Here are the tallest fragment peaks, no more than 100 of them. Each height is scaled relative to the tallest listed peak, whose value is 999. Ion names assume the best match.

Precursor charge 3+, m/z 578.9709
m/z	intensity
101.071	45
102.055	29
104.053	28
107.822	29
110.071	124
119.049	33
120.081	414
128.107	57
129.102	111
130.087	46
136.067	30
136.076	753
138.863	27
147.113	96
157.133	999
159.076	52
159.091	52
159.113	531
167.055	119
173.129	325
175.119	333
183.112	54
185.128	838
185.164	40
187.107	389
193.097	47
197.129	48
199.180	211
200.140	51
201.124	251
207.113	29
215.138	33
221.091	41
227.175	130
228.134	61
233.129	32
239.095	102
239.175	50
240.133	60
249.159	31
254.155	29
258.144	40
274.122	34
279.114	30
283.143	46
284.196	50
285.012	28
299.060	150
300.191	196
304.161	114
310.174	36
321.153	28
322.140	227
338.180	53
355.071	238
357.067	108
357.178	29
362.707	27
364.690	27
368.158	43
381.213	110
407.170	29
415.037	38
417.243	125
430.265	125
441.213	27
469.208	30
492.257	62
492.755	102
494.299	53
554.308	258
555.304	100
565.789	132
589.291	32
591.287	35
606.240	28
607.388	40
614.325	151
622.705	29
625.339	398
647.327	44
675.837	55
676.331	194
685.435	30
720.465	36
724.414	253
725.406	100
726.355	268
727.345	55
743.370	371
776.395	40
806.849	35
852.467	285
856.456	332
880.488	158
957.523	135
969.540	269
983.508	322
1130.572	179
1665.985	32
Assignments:
175.119: y1 +R
304.161: y2 +E
417.243: y3 +L
554.308: y4 +H
625.339: y5 +A
724.414: y6 +V
362.707: y6^2
852.467: y7 +Q
983.508: y8 +M
492.257: y8^2
1130.572: y9 +F
565.789: y9^2
647.327: y10^2 +Y
675.837: y11^2 +G
726.355: y12^2 +T
185.128: b2 +AL
284.196: b3 +V
157.133: a2
159.076: internal-TG
173.129: internal-VT-28
183.112: internal-VT-18
193.097: internal-GY-28
200.140: internal-QV-28
201.124: internal-VT
221.091: internal-GY
228.134: internal-QV
240.133: internal-VTG-18
258.144: internal-VTG
279.114: internal-FM
322.140: internal-TGY
368.158: internal-GYF
469.208: internal-TGYF
101.071: immonium Q
102.055: immonium E
104.053: immonium M
110.071: immonium H
120.081: immonium F
136.076: immonium Y
Candidate: ALVTGYFMQVAHLER, 0.99
Error: -0.8 ppm | Explained intensity: 56% | Cleavages seen: 13 of 14 | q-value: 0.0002 | Protein: ATP-dependent RNA helicase DHX15 (Dhx15, O35286) | Location: 692-706 | Taxon: Mus musculus

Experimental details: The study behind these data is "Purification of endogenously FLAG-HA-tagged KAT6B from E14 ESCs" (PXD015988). This sample is of Mus musculus origin. The sample: strain: E14 embryonic stem cells; material: nuclear extract; genotype: endogenous N-terminal FLAG-HA-tagged Kat6b; treatment: FLAG affinity purification, bait KAT6B; extract: anti-FLAG pull-down eluate, in-gel trypsin digest. For digestion, trypsin was used. Peptides were fragmented with HCD and the spectra were recorded on Orbitrap Fusion Lumos.